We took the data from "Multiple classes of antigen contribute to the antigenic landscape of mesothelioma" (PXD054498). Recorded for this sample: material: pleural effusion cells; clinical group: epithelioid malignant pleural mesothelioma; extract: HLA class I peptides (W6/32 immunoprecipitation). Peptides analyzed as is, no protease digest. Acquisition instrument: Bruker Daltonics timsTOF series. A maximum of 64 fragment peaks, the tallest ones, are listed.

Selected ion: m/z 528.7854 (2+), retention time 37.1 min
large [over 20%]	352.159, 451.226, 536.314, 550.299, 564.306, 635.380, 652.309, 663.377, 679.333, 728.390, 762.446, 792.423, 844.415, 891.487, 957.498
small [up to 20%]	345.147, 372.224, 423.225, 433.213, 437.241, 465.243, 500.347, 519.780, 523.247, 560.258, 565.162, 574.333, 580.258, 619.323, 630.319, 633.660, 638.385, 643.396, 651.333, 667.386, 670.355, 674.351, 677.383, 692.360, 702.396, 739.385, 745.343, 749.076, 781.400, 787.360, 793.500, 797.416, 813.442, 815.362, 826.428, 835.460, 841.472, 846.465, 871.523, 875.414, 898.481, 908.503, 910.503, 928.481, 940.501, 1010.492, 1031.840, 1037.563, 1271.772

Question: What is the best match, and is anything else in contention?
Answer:
#1 VLVDHVVEF: 99%

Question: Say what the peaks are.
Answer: [(630.319, "y5"), (745.343, "y6"), (844.415, "y7"), (957.498, "y8"), (564.306, "b5"), (663.377, "b6"), (762.446, "b7"), (891.487, "b8"), (437.241, "b8-H2O 2+"), (536.314, "a5"), (635.380, "a6"), (519.780, "precursor-H2O 2+"), (352.159, "internal-VDH"), (451.226, "internal-VDHV"), (465.243, "internal-LVDH")]